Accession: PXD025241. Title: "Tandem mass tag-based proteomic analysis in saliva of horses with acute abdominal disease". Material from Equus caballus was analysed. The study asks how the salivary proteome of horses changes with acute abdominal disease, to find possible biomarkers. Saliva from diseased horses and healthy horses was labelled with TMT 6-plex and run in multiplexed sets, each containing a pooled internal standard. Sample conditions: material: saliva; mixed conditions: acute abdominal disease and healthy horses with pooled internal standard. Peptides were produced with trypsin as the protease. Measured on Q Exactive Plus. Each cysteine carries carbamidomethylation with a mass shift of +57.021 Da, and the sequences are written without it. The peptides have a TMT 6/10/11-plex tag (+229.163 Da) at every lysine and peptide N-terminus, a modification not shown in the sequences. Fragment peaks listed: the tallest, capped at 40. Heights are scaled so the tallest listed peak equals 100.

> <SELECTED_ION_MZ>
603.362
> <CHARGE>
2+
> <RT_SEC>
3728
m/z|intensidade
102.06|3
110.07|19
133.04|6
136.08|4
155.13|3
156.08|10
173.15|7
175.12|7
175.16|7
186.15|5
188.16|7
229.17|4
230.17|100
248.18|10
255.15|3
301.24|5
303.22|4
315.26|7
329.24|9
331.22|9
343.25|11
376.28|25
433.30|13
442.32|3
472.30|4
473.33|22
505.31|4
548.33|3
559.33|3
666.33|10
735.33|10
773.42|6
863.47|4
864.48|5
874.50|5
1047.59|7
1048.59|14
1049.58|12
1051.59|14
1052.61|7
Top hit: IESVDGK 99%
Formula: C47[13C]8H94N10[15N]2O17; Monoisotopic mass: 1204.7069 Da; Intensity explained: 44%; Precursor neutral mass: 1204.709 Da; Specificity: one end was not made by the enzyme
Peak annotations:
| m/z | ion |
|---|---|
| 230.17 | tag ion |
| 376.28 | y1 |
| 433.30 | y2 |
| 343.25 | b1 |
| 315.26 | a1 |
| 773.42 | b5 |
| 472.30 | b2 |
| 863.47 | y6 |
| 559.33 | b3 |
| 548.33 | y3 |
| 102.06 | E immonium |